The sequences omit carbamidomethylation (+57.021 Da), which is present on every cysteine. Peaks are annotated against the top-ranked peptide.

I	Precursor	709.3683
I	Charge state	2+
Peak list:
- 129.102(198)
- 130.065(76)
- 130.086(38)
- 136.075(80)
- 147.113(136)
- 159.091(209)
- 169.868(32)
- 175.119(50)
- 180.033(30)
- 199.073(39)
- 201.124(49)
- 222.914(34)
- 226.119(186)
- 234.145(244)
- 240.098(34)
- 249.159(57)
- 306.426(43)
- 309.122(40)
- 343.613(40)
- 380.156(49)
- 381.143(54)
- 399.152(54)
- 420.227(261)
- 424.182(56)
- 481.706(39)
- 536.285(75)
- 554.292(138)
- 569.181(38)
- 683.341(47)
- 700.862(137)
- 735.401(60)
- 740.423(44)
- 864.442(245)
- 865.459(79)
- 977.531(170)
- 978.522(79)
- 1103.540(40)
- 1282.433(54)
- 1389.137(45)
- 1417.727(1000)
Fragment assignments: 147.11 = y1; 234.15 = y2; 420.23 = y3; 735.40 = y6; 864.44 = y7; 977.53 = y8; 199.07 = b2; 554.29 = b5; 683.34 = b6; 129.10 = y1-H2O; 130.09 = y1-NH3; 424.18 = b4-NH3; 536.29 = b5-H2O; 700.86 = parent-NH3 2+; 1417.73 = parent; 159.09 = imm. W
Proposed sequence: (pyro)-QSNKLETTIWSK
Probability: 99%
Molecular formula: C63H100N16O21
Monoisotopic mass: 1416.7249 Da
Precursor mass error: -2.0 ppm
Share of listed intensity explained: 70%
Measured neutral mass: 1416.722 Da
Order not shown by the fragments: Q1-S2, N3-K4, T7-I9

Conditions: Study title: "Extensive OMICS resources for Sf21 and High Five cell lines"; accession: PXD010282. The study's record names Spodoptera frugiperda and Trichoplusia ni. Sample details: strain: High Five; material: cells; extract: tryptic peptides, high pH reversed-phase prefractionated; method: MaxQuant Andromeda peak list, HCD FTMS. Peptides were generated by digestion with trypsin. Note that fragments of known charge are reported as if singly charged.